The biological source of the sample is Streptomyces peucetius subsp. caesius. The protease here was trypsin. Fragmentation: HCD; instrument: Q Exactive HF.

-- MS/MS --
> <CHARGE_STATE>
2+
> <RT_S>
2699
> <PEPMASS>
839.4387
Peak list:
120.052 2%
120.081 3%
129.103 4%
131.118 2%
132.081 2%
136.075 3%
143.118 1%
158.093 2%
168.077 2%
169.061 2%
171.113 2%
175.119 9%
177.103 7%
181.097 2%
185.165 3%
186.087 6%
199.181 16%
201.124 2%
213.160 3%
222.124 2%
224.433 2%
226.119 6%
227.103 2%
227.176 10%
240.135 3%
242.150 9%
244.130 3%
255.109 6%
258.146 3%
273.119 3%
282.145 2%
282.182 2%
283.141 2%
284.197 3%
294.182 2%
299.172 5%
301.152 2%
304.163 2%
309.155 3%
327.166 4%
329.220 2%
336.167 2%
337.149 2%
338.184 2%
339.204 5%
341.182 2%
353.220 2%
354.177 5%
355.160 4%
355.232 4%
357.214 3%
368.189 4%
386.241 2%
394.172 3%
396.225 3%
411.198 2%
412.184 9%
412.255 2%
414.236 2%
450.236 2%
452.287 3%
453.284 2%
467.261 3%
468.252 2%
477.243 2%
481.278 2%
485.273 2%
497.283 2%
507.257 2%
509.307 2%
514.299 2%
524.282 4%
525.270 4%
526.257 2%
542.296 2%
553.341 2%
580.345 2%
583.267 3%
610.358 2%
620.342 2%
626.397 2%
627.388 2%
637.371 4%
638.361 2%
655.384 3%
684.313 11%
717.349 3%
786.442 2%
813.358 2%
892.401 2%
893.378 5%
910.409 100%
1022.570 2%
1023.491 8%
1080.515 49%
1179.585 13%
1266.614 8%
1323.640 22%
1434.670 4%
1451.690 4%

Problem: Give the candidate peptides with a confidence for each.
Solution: ILQGSVGIPETGGMYR
P(correct): 99%

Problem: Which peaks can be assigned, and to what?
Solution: 136.075 imm(Y), 143.118 internal-GI-28, 158.093 y1-17, 171.113 internal-GI, 175.119 y1, 186.087 internal-QG, 199.181 a2, 226.119 internal-GSV-18, 227.103 internal-PE, 227.176 b2, 242.150 internal-LQ, 244.130 internal-GSV, 255.109 internal-QGS-18, 273.119 internal-QGS, 299.172 internal-LQG, 301.152 internal-GSVG, 338.184 y2, 355.232 b3, 357.214 internal-SVGI, 412.255 b4, 481.278 b5-18, 580.345 b6-18, 583.267 y5, 627.388 a7, 637.371 b7-18, 655.384 b7, 684.313 y6, 717.349 y14-18^2, 813.358 y7, 892.401 y8-18, 893.378 y8-17, 910.409 y8, 1023.491 y9, 1080.515 y10, 1179.585 y11, 1266.614 y12, 1323.640 y13, 1434.670 y14-17, 1451.690 y14

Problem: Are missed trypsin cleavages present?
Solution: Count: 0.